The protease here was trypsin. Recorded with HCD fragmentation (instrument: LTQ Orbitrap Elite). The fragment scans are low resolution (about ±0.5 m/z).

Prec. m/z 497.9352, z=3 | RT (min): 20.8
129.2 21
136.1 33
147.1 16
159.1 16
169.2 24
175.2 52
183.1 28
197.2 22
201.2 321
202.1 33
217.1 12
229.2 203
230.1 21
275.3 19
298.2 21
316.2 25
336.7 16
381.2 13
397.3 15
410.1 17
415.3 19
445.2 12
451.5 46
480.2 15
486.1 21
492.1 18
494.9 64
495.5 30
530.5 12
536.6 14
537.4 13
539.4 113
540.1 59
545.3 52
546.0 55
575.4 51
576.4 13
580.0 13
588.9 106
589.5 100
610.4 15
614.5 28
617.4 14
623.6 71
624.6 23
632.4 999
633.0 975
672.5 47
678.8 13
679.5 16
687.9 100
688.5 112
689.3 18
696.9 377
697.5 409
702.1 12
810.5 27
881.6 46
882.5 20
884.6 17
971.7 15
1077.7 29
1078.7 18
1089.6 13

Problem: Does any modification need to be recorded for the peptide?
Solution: No, nothing to report.

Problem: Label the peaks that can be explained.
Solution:
y1 +R 175.2
y5 575.4
y8^2+ +GLR 451.5
y9^2+ +S 494.9
y10^2+ +T 545.3
y11^2+ +S 588.9
y12^2+ +S 632.4
y13^2+ +E 696.9
b2 +VE 229.2
b3 +S 316.2
y13-H2O^2+ 687.9
b3-H2O 298.2
a2 201.2
y5 isotope 576.4

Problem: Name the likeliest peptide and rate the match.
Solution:
  VESSTSGLRPGFVR | high

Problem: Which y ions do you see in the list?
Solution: y1, y5, y8, y9, y10, y11, y12 and y13.

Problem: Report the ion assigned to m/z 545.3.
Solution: What appears at m/z 545.3 is y10^2+, namely the last 10 residues (TSGLRPGFVR), charge 2+.

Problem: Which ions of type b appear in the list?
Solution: b2 and b3.

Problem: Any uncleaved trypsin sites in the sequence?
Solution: It has none.